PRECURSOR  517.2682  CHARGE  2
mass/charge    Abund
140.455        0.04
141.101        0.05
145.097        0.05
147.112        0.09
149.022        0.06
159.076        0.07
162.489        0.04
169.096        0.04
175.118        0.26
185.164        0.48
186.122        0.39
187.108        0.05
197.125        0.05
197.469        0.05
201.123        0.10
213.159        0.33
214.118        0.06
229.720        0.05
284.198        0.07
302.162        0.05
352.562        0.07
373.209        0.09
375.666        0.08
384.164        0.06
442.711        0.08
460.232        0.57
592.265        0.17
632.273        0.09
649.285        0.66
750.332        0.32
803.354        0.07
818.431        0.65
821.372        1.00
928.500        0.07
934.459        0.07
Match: VLATGGGTSDR (99%)
Modified residues: none | Calculated mass: 1032.5200 Da | Backbone bonds with an ion: 6 of 10 | From protein: Cell division cycle protein 20 homolog (CDC20, Q12834) | Species: Homo sapiens
Ion assignments: internal-TG = 159.076, y1 = 175.118, a2 = 185.164, b2 = 213.159, b3 = 284.198, y8²⁺ = 375.666, y6 = 592.265, y7 = 649.285, y8 = 750.332, y9-H2O = 803.354, y9 = 821.372, y10 = 934.459

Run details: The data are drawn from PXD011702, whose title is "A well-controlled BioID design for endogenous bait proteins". Species: Homo sapiens. Experimental condition: strain: HCT116; material: cells; treatment: doxorubicin and biotin; dose: doxorubicin 1 µM; biotin 50 µM; time: 24 h; medium: McCoy's 5A with dialyzed FBS; extract: streptavidin enrichment of biotinylated proteins. enzyme=trypsin. Run on Q Exactive. These are deconvoluted peaks, so an ion of higher charge, the precursor included, can appear at its 1+ m/z.